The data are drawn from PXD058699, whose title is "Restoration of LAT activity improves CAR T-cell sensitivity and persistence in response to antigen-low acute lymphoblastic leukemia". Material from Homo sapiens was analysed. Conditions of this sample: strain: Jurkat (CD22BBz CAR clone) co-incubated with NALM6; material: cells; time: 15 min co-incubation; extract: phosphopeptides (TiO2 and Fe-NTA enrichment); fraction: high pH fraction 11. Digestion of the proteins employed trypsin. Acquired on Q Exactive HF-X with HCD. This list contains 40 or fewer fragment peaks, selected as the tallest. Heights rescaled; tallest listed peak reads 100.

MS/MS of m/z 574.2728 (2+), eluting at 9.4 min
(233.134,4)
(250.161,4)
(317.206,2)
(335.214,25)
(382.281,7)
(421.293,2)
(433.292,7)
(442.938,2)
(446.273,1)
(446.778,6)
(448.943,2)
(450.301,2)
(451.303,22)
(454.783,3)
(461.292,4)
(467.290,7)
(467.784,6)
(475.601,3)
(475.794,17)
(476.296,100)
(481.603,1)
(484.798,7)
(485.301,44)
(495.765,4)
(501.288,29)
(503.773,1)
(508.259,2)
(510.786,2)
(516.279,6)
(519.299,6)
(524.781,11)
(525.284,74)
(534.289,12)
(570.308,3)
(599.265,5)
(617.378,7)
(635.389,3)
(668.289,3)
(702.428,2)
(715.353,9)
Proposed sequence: SR(+6.02)K(+4.03)S(+79.97)PS(+79.97)PGR(+6.02)
Match probability: 99%
Modifications: a heavy SILAC label on R2, a SILAC label on K3, phosphorylation on S4, phosphorylation on S6 and a heavy SILAC label on R9 | Elemental formula: C27[13C]12H68[2H]4N16O19P2 | Theoretical neutral mass: 1146.5289 Da | Mass error: +1.9 ppm | Bonds covered: 4 of 8 | Protein match: Pre-mRNA-splicing factor CWC22 homolog (CWC22, Q9HCG8) | Protein positions: 88-96 | Species: Homo sapiens | Precursor neutral mass: 1146.531 Da | Residues the ladder does not order: S1-R2, P5-S6, P7-R9
Fragment assignments:
(233.134,4) <b2-NH3>
(250.161,4) <b2>
(317.206,2) <?>
(335.214,25) <y3>
(382.281,7) <b3>
(421.293,2) <?>
(433.292,7) <?>
(442.938,2) <?>
(446.273,1) <?>
(446.778,6) <?>
(448.943,2) <?>
(450.301,2) <?>
(451.303,22) <b4-H3PO4>
(454.783,3) <?>
(461.292,4) <?>
(467.290,7) <?>
(467.784,6) <?>
(475.601,3) <?>
(475.794,17) <?>
(476.296,100) <?>
(481.603,1) <?>
(484.798,7) <?>
(485.301,44) <?>
(495.765,4) <?>
(501.288,29) <y5-H3PO4>
(503.773,1) <?>
(508.259,2) <?>
(510.786,2) <?>
(516.279,6) <?>
(519.299,6) <?>
(524.781,11) <?>
(525.284,74) <precursor-H3PO4++>
(534.289,12) <?>
(570.308,3) <?>
(599.265,5) <y5>
(617.378,7) <?>
(635.389,3) <?>
(668.289,3) <y6-H3PO4>
(702.428,2) <?>
(715.353,9) <b6-H3PO4>